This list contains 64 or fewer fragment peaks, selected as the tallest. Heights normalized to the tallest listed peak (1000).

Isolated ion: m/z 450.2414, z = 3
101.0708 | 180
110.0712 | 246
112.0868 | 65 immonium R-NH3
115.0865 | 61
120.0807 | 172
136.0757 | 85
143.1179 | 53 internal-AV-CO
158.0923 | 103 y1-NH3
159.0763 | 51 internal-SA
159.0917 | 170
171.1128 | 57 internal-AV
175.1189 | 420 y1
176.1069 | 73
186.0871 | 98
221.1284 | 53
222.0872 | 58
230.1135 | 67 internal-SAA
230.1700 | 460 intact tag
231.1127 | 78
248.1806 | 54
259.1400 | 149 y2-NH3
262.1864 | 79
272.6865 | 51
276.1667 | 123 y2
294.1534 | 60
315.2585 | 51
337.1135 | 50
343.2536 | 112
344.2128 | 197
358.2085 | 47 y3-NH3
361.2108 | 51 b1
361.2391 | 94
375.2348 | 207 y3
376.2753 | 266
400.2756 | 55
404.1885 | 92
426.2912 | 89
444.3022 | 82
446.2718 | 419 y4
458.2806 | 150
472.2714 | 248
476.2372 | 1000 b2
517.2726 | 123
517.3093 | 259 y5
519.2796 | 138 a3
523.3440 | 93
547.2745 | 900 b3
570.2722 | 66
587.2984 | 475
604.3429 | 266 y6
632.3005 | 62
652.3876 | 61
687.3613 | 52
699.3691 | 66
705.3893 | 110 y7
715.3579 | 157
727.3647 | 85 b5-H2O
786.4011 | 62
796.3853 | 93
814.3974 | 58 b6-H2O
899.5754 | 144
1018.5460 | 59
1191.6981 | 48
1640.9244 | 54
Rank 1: (tmt)-MDAPTSAAVTR - firm, 99%
Elemental formula: C53[13C]4H98N15[15N]O19S | Mass error: +0.3 ppm | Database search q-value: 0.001 | Measured neutral mass: 1347.702 Da | Residues whose order the peaks leave open: none

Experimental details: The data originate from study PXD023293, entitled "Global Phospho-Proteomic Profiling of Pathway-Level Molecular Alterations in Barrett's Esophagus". The sample derives from Homo sapiens. Experimental condition: material: esophageal biopsy; multiplexed: Barrett's esophagus, paired adjacent normal and non-Barrett's control biopsies. The digestion used trypsin. Instrument: Q Exactive HF-X. Note that fragments of known charge are reported as if singly charged.